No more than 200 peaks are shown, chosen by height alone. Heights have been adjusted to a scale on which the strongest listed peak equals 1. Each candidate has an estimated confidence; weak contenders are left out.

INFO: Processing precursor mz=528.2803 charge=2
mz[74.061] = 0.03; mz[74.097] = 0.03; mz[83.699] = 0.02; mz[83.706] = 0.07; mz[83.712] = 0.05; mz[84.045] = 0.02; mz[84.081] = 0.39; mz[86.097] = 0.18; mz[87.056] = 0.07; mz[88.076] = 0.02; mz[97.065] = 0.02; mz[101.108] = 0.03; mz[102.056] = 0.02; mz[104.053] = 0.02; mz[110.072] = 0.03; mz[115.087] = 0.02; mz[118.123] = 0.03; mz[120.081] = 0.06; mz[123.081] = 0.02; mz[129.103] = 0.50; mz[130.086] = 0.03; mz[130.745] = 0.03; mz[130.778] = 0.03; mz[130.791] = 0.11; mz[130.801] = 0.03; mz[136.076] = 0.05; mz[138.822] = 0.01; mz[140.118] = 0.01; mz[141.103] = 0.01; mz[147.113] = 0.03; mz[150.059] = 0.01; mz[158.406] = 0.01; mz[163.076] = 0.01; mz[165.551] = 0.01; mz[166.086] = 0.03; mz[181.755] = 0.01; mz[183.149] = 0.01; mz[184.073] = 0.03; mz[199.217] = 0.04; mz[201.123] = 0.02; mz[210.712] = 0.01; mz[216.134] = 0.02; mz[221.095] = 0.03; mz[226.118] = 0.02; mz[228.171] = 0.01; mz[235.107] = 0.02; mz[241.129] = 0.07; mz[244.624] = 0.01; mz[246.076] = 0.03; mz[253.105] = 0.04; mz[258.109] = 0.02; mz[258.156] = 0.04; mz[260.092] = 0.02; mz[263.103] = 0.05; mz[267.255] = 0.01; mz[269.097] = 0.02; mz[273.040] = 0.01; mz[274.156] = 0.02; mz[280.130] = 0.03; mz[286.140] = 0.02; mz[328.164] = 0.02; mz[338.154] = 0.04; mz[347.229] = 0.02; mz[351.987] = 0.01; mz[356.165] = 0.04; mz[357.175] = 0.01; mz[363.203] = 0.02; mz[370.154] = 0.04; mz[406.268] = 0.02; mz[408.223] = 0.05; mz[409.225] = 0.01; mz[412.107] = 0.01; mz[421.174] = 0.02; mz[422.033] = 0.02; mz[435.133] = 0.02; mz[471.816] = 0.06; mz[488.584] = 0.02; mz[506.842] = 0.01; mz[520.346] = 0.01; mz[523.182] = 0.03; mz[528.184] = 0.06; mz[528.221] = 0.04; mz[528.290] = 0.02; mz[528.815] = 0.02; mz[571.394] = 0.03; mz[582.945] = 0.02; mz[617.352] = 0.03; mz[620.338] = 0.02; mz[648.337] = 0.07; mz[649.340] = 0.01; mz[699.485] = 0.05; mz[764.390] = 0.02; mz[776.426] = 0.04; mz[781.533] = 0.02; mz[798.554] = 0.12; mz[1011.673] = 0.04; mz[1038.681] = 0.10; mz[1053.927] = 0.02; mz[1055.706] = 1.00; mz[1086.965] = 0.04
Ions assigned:
y1 +F: 166.086
y2 +N: 280.130
y3 +K: 408.223
y7: 764.390
b3 +KYA: 363.203
b6 +DAV: 648.337
b7 +K: 776.426
y2-NH3: 263.103
b2-H2O: 274.156
a1: 101.108
a6: 620.338
K-NH3 immonium: 84.081
N immonium: 87.056
F immonium: 120.081
Y immonium: 136.076
y3 13C: 409.225
b6 13C: 649.340
Suggested sequence: KYADAVKNF (90%)
Molecular formula: C49H74N12O14
Precursor mass error: +1.2 ppm
Share of listed intensity explained: 19%
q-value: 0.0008
Observed mass: 1054.546 Da
Order not fixed by the main ion series: K1-Y2, D4-V6

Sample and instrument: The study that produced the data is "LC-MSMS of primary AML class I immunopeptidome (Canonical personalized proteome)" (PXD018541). The biological material was derived from Homo sapiens. Experimental condition: material: leukemic blasts; clinical group: acute myeloid leukemia; extract: MHC class I peptides. These are peptides measured without any protease digest. Data acquired on Q Exactive HF.